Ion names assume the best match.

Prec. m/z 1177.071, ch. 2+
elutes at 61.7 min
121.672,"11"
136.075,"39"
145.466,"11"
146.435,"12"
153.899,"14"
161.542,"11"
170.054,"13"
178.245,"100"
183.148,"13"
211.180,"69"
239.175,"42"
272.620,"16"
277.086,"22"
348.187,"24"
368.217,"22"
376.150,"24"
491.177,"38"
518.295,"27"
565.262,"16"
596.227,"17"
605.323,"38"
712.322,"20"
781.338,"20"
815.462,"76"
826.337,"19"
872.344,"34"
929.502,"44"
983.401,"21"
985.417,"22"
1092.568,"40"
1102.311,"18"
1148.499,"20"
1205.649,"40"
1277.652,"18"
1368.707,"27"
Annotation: y3 +NSK at 348.187, y5 +GL at 518.295, y6 +S at 605.323, y8 +PL at 815.462, y9 +N at 929.502, y10 +Y at 1092.568, y11 +I at 1205.649, y12 +Y at 1368.707, b2 +[Delta:H(2)C(2)]-IV at 239.175, b3 +E at 368.217, b8 at 872.344, b10 +LY at 1148.499, a2 at 211.180, Y immonium at 136.075
Top hit: [Delta:H(2)C(2)]-IVEGDDGC[Carbamidomethyl]LYIYNPLSGLNSK, highly likely
Monoisotopic mass: 2352.1308 Da
Intensity explained: 54%
Backbone bonds with an ion: 11 of 20
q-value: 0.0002
Observed mass: 2352.127 Da
Residues whose order the peaks leave open: I1-V2, G4-C8, P14-L15, G17-L18, N19-K21

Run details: The specimen is from Prevotella intermedia ATCC 25611 = DSM 20706. Sample conditions: strain: ATCC 25611. Digestion protease: trypsin. The instrument was Orbitrap Fusion Lumos.